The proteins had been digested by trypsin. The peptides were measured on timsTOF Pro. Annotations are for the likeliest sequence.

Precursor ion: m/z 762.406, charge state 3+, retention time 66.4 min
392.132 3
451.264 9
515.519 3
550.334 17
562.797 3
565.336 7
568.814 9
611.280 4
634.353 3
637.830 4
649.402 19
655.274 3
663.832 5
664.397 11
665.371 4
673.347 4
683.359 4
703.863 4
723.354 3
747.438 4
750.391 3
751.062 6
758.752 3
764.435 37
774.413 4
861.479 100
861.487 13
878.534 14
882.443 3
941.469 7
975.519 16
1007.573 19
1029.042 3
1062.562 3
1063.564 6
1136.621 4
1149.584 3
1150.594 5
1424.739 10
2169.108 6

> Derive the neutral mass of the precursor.
Evaluating 3 × (m/z − 1.00728) gives 2284.196 Da.

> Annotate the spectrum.
451.264 y3 +YLR; 550.334 y4 +V; 649.402 y5 +V; 764.435 y6 +D; 861.479 y7 +P; 975.519 y8 +N; 1062.562 y9 +S; 1149.584 y10 +S; 664.397 b6; 878.534 b8 +TI; 1007.573 b9 +E; 1136.621 b10 +E; 568.814 b10++; 1424.739 b13 +SSN; 2169.108 y19-NH3; 747.438 b7-H2O; 703.863 b13-H2O++; 565.336 int. PKPEI; 683.359 int. PEITIE; 1150.594 y10 M+1

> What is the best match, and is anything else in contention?
1) VPKPEITIEESSNPDVVYLR | high, 99%

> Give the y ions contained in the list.
y3, y4, y5, y6, y7, y8, y9 and y10.

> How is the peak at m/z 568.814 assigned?
The peak at m/z 568.814 is the ion b10++, which here means the first 10 residues (VPKPEITIEE), charge 2+.

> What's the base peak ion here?
mz=861.479; ion=y7; description=the last 7 residues (PDVVYLR), charge 1+